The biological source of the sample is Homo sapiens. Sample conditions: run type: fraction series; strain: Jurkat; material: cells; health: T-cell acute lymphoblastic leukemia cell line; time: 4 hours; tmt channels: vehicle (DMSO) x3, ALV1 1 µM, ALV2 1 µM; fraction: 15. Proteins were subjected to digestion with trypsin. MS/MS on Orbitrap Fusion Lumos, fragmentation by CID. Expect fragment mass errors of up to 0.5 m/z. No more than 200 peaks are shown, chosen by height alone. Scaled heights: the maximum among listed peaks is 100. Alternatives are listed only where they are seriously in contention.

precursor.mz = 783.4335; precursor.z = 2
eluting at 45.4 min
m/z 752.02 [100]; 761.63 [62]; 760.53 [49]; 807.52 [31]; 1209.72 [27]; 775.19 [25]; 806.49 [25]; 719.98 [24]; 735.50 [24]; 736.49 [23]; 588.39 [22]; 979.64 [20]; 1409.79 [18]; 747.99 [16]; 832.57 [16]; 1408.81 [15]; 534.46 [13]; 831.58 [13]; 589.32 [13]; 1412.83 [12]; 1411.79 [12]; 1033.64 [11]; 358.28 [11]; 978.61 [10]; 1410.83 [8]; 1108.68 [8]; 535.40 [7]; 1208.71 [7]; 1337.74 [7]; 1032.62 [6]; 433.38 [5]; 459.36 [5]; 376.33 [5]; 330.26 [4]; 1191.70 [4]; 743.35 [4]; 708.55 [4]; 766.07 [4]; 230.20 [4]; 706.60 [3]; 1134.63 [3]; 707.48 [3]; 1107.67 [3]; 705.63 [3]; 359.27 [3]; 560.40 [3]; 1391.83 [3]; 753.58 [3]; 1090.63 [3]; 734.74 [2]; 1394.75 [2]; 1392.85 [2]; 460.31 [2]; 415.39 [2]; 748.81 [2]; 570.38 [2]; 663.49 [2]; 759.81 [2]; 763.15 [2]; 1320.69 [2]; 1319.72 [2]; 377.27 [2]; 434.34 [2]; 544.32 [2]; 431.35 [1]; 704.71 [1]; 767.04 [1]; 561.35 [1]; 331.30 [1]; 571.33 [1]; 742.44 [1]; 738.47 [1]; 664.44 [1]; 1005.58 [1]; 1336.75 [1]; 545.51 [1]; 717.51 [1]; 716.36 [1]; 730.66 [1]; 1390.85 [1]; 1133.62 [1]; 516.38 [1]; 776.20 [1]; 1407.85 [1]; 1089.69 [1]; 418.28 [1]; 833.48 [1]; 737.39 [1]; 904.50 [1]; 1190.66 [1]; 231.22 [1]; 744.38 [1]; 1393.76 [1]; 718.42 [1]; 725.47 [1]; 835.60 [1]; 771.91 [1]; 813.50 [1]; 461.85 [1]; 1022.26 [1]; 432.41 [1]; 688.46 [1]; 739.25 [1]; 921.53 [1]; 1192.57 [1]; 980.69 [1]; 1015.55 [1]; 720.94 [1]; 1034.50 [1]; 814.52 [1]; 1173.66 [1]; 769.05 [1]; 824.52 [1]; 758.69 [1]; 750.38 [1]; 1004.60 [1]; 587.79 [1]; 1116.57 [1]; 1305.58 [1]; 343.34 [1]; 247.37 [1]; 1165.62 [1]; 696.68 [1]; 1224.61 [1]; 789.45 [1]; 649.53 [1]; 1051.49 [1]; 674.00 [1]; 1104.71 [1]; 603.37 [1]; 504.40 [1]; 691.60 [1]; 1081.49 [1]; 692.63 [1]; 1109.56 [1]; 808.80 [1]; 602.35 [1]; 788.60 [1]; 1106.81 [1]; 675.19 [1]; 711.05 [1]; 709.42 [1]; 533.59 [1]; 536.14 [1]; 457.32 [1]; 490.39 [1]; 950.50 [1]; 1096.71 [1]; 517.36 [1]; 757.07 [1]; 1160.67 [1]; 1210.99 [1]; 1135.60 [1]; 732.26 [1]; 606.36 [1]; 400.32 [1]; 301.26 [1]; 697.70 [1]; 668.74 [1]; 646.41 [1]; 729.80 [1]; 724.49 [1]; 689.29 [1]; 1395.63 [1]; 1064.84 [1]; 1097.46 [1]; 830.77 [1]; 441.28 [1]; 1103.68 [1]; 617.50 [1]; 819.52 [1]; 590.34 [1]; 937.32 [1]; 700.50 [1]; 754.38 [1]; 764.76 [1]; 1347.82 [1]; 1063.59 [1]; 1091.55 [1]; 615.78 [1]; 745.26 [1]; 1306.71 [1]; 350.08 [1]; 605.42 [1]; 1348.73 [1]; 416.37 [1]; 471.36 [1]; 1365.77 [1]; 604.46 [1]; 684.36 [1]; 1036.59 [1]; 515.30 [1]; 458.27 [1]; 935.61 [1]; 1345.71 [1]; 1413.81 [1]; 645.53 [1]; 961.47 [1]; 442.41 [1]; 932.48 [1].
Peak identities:
  376.33 y1 +K[+229.1629]
  433.38 y2 +G
  534.46 y3 +T
  760.53 y5 +PE
  831.58 y6 +A
  978.61 y7 +F
  1107.67 y8 +E
  1208.71 y9 +T
  358.28 b1 +[+229.1629]-Q
  459.36 b2 +T
  588.39 b3 +E
  735.50 b4 +F
  806.49 b5 +A
  1032.62 b7 +PE
  1090.63 y8-17
  1191.70 y9-17
  330.26 a1
  560.40 a3
  377.27 y1 iso1
  434.34 y2 iso1
  460.31 b2 iso1
  1091.55 y8-17 iso1
  1192.57 y9-17 iso1
Candidate sequences:
1. [+229.1629]-QTEFAPETGK[+229.1629] 0.99
PTMs: a TMT 6/10/11-plex tag on the N-terminus and a TMT 6/10/11-plex tag on K10
Formula: C64[13C]8H114N14[15N]2O22
Theoretical neutral mass: 1564.8503 Da
Error: +1.4 ppm
Cleavages seen: 8 of 9
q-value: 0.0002
Source protein: ARL14 effector protein (ARL14EP, Q8N8R7)
Protein's organism: Homo sapiens
Observed mass: 1564.852 Da
Residues the ladder does not order: P6-E7